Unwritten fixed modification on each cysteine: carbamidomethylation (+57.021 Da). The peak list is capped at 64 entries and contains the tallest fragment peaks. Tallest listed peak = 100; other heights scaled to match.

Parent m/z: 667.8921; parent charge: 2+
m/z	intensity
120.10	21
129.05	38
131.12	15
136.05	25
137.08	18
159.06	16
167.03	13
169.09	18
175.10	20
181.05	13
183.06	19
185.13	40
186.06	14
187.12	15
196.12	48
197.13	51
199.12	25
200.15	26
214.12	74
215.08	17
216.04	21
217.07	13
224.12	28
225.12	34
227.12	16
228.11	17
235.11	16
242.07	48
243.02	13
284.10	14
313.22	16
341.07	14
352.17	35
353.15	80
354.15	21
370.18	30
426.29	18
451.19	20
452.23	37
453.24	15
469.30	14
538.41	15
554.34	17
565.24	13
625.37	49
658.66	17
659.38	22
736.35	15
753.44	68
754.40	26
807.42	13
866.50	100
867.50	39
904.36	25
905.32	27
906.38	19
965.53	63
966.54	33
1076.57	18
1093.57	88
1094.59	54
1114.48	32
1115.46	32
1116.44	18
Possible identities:
1. QIQVLQAQLQR(+10) (confidence 99%)
Modifications: a heavy SILAC label on R11
Calculated monoisotopic mass: 1333.7706 Da
Mass error: -0.7 ppm
Intensity explained: 60%
Source protein: Sarcolemmal membrane-associated protein (SLMAP, Q14BN4)
Protein positions: 544-554
Protein's organism: Homo sapiens
Fragment matches: 866.50: y7 | 1093.57: y9 | 353.15: b3-NH3 | 214.12: a2 | 753.44: y6 | 965.53: y8 | 1094.59: y9 13C | 625.37: y5 | 242.07: b2 | 185.13: y1 | 867.50: y7 13C | 452.23: b4-NH3 | 352.17: b3-H2O | 225.12: b2-NH3 | 966.54: y8 13C | 370.18: b3 | 224.12: b2-H2O | 754.40: y6 13C | 354.15: b3-NH3 13C | 451.19: b4-H2O | 426.29: y3 | 1076.57: y9-NH3 | 554.34: y4 | 313.22: y2 | 736.35: y6-NH3 | 453.24: b4-NH3 13C | 469.30: b4 | 167.03: y1-H2O | 565.24: b5-NH3

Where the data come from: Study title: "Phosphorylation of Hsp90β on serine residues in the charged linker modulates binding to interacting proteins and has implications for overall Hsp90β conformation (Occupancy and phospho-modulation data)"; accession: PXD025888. Sample organism: Homo sapiens. Spectrometer: Orbitrap Fusion. The fragment scans are low resolution (about ±0.5 m/z).